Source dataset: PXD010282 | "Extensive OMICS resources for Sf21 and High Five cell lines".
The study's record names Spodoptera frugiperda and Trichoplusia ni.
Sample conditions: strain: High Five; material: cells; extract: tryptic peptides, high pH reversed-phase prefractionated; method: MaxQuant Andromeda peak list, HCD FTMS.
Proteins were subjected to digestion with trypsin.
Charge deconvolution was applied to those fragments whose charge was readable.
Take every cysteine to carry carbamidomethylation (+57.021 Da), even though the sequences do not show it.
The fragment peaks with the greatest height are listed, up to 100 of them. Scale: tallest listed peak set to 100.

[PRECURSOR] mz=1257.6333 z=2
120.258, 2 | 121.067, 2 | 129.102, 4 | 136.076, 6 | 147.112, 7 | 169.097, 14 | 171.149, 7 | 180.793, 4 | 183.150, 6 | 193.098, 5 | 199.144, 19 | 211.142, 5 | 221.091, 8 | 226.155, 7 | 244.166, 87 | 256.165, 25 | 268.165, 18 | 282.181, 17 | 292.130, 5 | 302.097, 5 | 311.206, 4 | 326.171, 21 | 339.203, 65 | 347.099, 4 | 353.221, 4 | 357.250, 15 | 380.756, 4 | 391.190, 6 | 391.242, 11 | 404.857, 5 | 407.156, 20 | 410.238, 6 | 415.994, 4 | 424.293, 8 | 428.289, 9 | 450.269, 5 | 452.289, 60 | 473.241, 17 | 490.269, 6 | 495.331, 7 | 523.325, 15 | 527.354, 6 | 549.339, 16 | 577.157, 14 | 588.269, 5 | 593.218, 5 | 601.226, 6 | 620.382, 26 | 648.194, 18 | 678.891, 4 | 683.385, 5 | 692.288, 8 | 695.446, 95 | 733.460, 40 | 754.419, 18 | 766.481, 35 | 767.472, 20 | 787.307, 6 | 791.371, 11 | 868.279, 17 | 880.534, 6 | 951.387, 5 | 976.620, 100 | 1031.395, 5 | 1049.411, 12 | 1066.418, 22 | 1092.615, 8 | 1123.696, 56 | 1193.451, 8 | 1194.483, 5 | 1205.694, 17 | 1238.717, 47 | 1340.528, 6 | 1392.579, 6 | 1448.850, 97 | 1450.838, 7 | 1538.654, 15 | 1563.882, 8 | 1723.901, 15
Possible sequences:
#1 VVGYADGECDPIDFPIAPAVAIPK, 99%
Modifications: only the fixed ones
Elemental formula: C115H176N26O35S
Monoisotopic mass: 2513.2512 Da
Error: +0.3 ppm
Measured neutral mass: 2513.252 Da
Explained peaks: 129.102: y1-H2O | 136.076: Y immonium | 147.112: y1 | 169.097: int AP | 171.149: a2 | 183.150: int PI-CO | 193.098: int GY-CO | 199.144: b2 | 211.142: int PI | 221.091: int GY | 226.155: y2-H2O | 244.166: y2 | 256.165: b3 | 268.165: int PAV | 282.181: int PIA | 292.130: int GYA | 302.097: int DGE | 326.171: int DPI | 339.203: int APAV | 347.099: int GEC | 353.221: int IAPA | 357.250: y3 | 407.156: int GYAD | 428.289: y4 | 450.269: int PIAPA | 452.289: int PAVAI | 473.241: int PIDF | 490.269: b5 | 527.354: y5 | 549.339: int PIAPAV | 695.446: y7 | 766.481: y8 | 951.387: b9 | 976.620: y10 | 1066.418: b10 | 1123.696: y11 | 1238.717: y12 | 1448.850: y14 | 1538.654: b14 | 1563.882: y15 | 1723.901: y16